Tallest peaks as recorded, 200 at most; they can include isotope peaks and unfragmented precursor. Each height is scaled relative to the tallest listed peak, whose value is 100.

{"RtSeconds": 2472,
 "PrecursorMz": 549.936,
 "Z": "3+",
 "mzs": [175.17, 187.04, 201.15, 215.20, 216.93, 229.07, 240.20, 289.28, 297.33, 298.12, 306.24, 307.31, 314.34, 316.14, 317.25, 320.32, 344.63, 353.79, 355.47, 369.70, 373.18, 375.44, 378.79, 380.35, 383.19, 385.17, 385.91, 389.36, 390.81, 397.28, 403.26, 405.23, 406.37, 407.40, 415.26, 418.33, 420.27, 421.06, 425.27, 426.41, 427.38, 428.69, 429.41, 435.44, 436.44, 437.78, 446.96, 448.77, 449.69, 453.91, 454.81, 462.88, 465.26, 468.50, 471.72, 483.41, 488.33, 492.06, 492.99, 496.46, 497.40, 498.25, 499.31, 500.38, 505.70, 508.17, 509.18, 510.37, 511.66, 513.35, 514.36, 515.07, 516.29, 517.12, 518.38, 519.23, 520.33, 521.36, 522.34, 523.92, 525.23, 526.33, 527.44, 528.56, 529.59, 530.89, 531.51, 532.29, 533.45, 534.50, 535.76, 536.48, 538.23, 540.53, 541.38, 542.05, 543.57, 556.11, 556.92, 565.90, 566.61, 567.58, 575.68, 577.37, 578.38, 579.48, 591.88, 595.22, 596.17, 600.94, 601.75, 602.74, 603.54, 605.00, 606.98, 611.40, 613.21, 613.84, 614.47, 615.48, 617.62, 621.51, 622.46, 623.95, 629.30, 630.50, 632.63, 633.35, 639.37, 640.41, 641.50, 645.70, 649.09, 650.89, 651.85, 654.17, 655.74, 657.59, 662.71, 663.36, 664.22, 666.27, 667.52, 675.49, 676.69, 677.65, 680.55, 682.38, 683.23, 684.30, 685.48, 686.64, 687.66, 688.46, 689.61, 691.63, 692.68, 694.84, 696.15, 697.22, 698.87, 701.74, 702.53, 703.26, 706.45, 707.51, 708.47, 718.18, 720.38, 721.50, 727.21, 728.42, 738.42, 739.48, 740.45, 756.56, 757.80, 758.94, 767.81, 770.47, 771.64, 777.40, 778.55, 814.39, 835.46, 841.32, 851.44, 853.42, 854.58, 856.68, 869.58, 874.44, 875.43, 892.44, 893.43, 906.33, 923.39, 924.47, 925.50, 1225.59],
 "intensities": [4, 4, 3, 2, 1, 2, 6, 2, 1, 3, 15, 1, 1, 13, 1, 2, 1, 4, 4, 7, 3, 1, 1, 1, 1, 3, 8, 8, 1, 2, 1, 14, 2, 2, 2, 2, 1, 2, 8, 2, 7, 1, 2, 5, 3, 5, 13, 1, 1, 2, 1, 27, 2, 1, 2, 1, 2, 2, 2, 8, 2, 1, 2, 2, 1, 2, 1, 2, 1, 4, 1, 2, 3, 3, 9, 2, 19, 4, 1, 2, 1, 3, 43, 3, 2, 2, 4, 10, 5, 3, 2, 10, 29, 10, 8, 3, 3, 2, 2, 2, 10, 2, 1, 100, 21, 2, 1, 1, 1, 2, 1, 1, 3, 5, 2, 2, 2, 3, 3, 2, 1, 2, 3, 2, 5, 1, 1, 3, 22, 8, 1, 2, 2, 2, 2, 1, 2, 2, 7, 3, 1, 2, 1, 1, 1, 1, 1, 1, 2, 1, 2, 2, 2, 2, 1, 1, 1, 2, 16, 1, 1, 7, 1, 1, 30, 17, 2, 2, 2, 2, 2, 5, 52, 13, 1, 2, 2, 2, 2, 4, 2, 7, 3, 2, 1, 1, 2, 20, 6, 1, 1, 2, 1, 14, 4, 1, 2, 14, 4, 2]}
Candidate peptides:
* EQGKTLVDAEGDVMR | 99%
Modified residues: none
Elemental formula: C67H114N20O26S
Theoretical neutral mass: 1646.7934 Da
Bond coverage: 11 of 14
Annotation:
* 175.17 = y1
* 240.20 = b2-H2O
* 298.12 = b3-NH3
* 306.24 = y2
* 389.36 = y7²⁺
* 405.23 = y3
* 406.37 = y3 iso1
* 425.27 = b4-H2O
* 426.41 = b4-H2O iso1
* 446.96 = y8²⁺
* 462.88 = b9-H2O²⁺
* 496.46 = y9²⁺
* 520.33 = y4
* 521.36 = y4 iso1
* 526.33 = b5-H2O
* 527.44 = b10-H2O²⁺
* 536.48 = b10²⁺
* 577.37 = y5
* 578.38 = y5 iso1
* 603.54 = y11²⁺
* 622.46 = b12²⁺
* 639.37 = b6-H2O
* 696.15 = y13²⁺
* 706.45 = y6
* 707.51 = y6 iso1
* 738.42 = b7-H2O
* 739.48 = b7-H2O iso1
* 777.40 = y7
* 778.55 = y7 iso1
* 853.42 = b8-H2O
* 854.58 = b8-H2O iso1
* 892.44 = y8
* 893.43 = y8 iso1
* 924.47 = b9-H2O

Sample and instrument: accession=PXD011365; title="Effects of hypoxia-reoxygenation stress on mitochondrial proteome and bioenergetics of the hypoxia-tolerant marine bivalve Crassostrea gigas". The sample was taken from Magallana gigas. Experimental condition: material: gill mitochondria. Digestion protease: trypsin. Dissociation method: CID. The fragment scans are low resolution (about ±0.5 m/z).